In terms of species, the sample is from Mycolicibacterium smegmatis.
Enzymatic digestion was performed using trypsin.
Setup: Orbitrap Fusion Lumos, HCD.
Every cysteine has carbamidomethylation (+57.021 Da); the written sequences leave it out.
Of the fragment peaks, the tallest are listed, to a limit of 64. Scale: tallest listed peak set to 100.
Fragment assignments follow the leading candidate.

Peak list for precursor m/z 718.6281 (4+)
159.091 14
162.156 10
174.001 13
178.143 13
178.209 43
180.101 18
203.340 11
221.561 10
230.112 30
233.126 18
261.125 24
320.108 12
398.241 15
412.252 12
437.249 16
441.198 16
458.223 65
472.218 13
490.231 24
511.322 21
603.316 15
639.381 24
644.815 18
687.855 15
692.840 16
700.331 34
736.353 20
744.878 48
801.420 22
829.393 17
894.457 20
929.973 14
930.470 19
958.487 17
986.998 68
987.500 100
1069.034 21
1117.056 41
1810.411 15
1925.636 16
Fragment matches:
| m/z | ion |
|---|---|
| 437.249 | y8++ |
| 687.855 | y12++ |
| 744.878 | y13++ |
| 801.420 | y14++ |
| 894.457 | y15++ |
| 929.973 | y16++ |
| 958.487 | y17++ |
| 986.998 | y18++ |
| 1117.056 | y20++ |
| 398.241 | b4 |
| 511.322 | b5 |
| 639.381 | b6 |
| 412.252 | int. VALQ |
| 159.091 | Imm-W |
| 930.470 | y16++ M+1 |
| 987.500 | y18++ M+1 |
Rank 1: QVVALQPYGGAWLNSWLDRDLGISGR
Chance of being right: 90%
Modifications: none
Monoisotopic mass: 2870.4828 Da
Cleavages seen: 11 of 25
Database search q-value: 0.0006
Protein match: Probable M18 family aminopeptidase 2 (apeB, I7FLC6)
Residues: 96-121
Species: Mycolicibacterium smegmatis
Residues the ladder does not order: Q1-A4, P7-Y8, S15-D18, R19-R26